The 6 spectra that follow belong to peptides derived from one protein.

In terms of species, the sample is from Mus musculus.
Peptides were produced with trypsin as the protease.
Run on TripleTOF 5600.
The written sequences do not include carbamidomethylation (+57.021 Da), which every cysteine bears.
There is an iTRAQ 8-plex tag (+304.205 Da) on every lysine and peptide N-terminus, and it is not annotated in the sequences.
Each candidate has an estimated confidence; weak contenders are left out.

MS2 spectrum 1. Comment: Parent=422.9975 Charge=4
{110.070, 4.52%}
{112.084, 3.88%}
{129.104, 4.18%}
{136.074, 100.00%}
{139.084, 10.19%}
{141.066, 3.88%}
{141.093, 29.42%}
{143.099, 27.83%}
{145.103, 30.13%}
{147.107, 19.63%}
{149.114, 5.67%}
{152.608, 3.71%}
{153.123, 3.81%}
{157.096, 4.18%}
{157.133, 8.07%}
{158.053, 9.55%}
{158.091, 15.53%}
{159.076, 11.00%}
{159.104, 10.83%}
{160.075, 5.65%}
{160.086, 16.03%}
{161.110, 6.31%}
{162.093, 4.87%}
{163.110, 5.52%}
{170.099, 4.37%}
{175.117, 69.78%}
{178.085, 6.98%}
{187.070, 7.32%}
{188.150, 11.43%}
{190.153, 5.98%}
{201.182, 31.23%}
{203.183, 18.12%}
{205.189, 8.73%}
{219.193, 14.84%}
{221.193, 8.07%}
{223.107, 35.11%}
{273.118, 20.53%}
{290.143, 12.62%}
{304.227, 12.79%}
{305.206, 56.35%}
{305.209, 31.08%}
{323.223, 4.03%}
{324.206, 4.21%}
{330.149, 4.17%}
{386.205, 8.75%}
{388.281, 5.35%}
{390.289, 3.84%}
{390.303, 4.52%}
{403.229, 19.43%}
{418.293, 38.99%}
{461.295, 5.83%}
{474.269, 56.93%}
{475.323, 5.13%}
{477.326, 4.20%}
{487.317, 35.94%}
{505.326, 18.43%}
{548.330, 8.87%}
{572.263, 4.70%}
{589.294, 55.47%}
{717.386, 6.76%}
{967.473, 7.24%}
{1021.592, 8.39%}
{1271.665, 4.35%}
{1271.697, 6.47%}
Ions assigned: imm Y 136.074, y1-NH3 158.091, int. DA-CO 159.076, y1 175.117, int. DA 187.070, y2-NH3 273.118, y2 290.143, whole tag 305.209, y3-NH3 386.205, a1 390.303, y3 403.229, b1 418.293, y4 474.269, a2 477.326, b2-H2O 487.317, b2 505.326, int. KD 548.330, y5-NH3 572.263, y5 589.294, y6 1021.592, y8 1271.697
Interpretation: ISYKDALDR [99%]

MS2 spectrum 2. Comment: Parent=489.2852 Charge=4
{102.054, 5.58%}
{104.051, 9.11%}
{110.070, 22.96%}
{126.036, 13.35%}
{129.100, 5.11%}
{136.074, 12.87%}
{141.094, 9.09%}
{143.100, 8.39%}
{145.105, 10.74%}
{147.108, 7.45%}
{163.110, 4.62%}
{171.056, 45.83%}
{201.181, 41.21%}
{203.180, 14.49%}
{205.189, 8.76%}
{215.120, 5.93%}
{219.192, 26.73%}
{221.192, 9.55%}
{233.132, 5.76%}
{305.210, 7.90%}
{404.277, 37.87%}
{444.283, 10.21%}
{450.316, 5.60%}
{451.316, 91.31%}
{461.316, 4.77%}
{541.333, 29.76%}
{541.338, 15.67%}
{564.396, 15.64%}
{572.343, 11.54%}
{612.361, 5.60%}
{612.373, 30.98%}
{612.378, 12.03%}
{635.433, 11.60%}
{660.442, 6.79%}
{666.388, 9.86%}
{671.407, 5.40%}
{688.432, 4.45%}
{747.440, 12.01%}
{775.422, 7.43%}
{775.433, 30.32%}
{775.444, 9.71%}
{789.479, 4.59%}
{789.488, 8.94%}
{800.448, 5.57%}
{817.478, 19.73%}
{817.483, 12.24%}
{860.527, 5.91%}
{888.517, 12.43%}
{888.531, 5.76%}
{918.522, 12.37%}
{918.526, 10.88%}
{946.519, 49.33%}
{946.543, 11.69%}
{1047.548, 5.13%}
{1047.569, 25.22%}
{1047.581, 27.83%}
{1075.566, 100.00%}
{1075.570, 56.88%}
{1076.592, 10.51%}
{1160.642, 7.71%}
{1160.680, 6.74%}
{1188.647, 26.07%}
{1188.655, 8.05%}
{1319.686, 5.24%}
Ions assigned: imm E 102.054, imm M 104.051, whole tag 305.210, y1 451.316, b1 461.316, y2 564.396, b2-NH3 572.343, y3 635.433, a3 660.442, b3-NH3 671.407, b3 688.432, a4 789.488, b4-NH3 800.448, b4 817.483, a5 918.526, b5 946.519, a6 1047.569, b6 1075.570, b7 1188.655, b8 1319.686
Interpretation: RQVEEEIMALK [99%]

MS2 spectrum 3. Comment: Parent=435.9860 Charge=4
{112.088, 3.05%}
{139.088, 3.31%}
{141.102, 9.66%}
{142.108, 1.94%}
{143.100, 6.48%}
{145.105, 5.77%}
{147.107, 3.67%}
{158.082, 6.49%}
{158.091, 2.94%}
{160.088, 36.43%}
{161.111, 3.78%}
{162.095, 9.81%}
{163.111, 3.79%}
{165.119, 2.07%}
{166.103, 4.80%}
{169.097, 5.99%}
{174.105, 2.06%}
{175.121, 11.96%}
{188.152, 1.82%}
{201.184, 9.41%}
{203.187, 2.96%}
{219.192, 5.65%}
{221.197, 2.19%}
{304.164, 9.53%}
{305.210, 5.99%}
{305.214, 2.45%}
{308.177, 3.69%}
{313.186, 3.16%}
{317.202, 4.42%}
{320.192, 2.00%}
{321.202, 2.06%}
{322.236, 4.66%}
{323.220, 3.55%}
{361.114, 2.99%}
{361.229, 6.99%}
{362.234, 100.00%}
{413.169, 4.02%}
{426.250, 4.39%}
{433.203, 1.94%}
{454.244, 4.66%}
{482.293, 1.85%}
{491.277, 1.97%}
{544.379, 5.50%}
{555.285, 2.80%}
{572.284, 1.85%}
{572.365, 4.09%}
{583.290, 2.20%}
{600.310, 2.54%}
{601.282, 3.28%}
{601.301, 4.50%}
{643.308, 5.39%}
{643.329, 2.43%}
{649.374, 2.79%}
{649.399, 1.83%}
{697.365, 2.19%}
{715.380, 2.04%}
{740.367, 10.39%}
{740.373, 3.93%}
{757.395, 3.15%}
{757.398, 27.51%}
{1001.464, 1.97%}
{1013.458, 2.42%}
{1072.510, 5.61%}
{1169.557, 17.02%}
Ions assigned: imm R-NH3 112.088, int. PA-CO 141.102, y1-NH3 158.091, int. PA 169.097, y1 175.121, y2 304.164, whole tag 305.214, b1 362.234, int. PAED 413.169, y3 433.203, int. PARE 454.244, a3 544.379, y4-NH3 572.284, b3 572.365, y5-NH3 643.308, y6-NH3 740.367, y6 757.395, y8 1001.464, y9 1072.510, y10 1169.557
Interpretation: GPLPAEDPAREER [90%]

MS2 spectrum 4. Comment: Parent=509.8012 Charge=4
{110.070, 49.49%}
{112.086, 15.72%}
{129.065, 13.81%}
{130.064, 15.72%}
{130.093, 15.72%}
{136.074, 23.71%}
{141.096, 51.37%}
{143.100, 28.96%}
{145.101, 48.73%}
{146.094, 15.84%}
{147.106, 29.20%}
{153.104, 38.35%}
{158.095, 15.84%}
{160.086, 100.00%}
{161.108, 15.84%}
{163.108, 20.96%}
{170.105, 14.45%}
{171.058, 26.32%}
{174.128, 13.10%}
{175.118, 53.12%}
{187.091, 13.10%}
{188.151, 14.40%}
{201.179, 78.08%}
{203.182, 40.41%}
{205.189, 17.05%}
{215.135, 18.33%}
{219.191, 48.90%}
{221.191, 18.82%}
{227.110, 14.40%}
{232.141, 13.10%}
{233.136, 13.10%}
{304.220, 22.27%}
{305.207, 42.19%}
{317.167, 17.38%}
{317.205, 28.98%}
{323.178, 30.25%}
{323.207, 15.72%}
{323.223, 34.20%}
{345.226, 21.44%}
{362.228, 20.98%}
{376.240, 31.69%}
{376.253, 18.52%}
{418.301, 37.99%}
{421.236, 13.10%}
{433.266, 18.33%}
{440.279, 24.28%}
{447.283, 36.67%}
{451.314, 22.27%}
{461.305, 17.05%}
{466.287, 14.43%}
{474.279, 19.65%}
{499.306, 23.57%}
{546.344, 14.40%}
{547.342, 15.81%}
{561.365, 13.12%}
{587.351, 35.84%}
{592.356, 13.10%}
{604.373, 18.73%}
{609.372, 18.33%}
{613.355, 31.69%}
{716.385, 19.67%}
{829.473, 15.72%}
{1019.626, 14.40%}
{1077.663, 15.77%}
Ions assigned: imm R-NH3 112.086, y1-NH3 158.095, y1 175.118, y2 232.141, y3 345.226, b1 376.253, b2 447.283, y5 587.351, b7^2 604.373, y6 716.385, y7 829.473
Interpretation: AAAGKAELELELGR [99%]

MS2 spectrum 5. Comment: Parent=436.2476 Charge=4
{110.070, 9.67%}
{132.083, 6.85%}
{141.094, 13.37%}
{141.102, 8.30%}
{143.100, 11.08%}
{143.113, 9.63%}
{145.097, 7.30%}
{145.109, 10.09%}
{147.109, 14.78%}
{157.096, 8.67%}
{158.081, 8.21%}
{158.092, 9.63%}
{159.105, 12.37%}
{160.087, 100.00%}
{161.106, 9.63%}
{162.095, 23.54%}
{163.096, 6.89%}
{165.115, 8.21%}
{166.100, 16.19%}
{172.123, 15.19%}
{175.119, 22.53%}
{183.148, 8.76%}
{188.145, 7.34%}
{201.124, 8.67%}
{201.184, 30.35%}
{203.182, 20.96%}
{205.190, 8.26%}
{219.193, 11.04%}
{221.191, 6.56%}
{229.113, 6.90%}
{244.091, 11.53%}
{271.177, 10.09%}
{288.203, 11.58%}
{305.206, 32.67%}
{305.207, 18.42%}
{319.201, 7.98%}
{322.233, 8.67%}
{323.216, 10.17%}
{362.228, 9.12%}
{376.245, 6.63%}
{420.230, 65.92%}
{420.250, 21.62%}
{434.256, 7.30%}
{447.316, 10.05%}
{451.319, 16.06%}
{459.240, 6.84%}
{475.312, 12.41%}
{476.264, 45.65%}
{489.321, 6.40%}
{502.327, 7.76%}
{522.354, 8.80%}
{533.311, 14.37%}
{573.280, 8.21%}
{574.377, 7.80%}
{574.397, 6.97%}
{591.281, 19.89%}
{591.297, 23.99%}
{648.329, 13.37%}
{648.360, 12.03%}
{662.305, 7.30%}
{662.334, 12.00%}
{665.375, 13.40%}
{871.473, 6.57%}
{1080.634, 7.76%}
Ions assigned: y1-NH3 158.092, y1 175.119, y2-NH3 271.177, y2 288.203, y4-NH3 459.240, y4 476.264, y5-H2O 573.280, y5 591.297, b3 648.360, y6 662.334, b4 1080.634
Interpretation: DLDKADGMIR [99%]

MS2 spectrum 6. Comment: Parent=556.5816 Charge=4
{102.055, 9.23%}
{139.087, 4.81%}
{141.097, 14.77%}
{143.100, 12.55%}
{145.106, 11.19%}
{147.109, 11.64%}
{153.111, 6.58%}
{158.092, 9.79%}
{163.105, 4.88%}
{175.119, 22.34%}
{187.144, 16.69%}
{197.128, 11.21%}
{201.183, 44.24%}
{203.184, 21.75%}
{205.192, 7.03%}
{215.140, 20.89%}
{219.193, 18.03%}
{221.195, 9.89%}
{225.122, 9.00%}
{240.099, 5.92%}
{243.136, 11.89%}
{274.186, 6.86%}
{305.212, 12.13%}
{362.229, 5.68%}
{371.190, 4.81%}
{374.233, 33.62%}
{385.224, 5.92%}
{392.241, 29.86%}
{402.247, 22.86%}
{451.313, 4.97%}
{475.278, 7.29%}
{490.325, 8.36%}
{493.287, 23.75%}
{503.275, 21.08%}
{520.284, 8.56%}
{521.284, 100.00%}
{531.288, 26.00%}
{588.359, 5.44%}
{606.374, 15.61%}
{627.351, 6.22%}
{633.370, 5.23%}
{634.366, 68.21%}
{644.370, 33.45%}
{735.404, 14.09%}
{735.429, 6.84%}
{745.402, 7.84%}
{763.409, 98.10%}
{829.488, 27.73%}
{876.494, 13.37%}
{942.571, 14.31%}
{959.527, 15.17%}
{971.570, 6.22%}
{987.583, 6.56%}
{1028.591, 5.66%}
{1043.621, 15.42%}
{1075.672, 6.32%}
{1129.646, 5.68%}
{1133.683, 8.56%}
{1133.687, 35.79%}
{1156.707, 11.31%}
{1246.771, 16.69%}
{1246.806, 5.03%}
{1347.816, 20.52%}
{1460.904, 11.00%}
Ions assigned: imm E 102.055, y1-NH3 158.092, y1 175.119, int. LT-CO 187.144, int. LT-H2O 197.128, int. LT 215.140, y2 274.186, whole tag 305.212, int. LEQ 371.190, b1 392.241, y3 402.247, int. GK 490.325, a2 493.287, b2-H2O 503.275, b2 521.284, y4 531.288, a3 606.374, b3 634.366, y5 644.370, b4-H2O 745.402, b4 763.409, b5 876.494, b6-H2O 959.527, b8-H2O 1129.646, y7 1133.687, y8 1246.771, y9 1347.816, y10 1460.904
Interpretation: SELELTLGKLEQVR [99%]

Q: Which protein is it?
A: Plectin (Plec, Q9QXS1).